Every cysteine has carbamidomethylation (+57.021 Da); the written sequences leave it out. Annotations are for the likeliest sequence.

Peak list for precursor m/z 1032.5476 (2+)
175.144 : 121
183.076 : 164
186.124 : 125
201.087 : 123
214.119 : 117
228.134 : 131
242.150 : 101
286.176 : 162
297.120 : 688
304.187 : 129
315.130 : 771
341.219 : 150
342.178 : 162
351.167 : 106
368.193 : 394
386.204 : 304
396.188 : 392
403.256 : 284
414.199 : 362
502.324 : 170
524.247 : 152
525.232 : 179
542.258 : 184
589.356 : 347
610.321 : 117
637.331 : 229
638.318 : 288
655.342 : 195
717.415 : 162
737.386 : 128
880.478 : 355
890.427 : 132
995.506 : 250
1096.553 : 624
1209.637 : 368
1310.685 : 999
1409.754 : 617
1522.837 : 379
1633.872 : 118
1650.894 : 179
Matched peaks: -
Peptide candidates: no reliable match
Measured neutral mass: 2063.081 Da

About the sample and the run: Organism of origin: Prevotella intermedia ATCC 25611 = DSM 20706. Recorded for this sample: strain: ATCC 25611. Peptides were produced with trypsin as the protease. Spectra were recorded on Orbitrap Fusion Lumos using HCD fragmentation.